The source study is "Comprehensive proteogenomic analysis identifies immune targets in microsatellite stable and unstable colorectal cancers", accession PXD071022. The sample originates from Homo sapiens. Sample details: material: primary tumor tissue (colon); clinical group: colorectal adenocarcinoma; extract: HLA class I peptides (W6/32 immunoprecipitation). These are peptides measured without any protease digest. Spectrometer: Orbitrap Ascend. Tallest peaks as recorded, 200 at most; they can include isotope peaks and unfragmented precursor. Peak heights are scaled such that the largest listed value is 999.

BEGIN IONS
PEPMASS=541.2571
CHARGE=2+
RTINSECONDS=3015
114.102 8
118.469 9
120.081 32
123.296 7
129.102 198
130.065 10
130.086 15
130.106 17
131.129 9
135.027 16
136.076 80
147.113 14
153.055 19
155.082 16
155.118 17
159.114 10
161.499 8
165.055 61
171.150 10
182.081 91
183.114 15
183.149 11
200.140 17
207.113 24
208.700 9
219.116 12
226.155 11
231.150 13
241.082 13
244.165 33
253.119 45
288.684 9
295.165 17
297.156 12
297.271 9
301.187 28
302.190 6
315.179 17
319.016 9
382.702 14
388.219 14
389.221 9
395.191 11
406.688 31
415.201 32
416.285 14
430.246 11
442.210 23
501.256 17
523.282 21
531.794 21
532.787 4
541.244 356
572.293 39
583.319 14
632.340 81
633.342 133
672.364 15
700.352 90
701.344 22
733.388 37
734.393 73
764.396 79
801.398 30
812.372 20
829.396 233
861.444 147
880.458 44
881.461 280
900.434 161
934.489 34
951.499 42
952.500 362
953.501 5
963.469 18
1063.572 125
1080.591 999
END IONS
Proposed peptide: SARWAQEAY 99%
PTMs: none; Molecular formula: C48H68N14O15; Monoisotopic mass: 1080.4989 Da; Explained intensity: 20%; Cleavages seen: 6 of 8; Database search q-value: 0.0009; Source protein: Ski oncogene (SKI, P12755); Precursor neutral mass: 1080.500 Da
Ion assignments: imm(Y) 136.076 | y(1) 182.081 | y(2) 253.119 | b(3) 315.179 | b(7)-17^2 406.688 | b(7)^2 415.201 | b(8)-17^2 442.210 | b(4) 501.256 | b(5) 572.293 | b(6) 700.352 | a(7) 801.398 | b(7)-17 812.372 | b(7) 829.396 | b(8) 900.434
Probably mixed in: KAFTPFSGPK, charge 2, m/z 540.30; its peaks: y(1) 147.113 | b(2) 200.140 | y(2) 244.165 | y(3) 301.187 | y(4) 388.219 | y(6) 632.340 | y(7) 733.388 | y(8) 880.458 | y(9) 951.499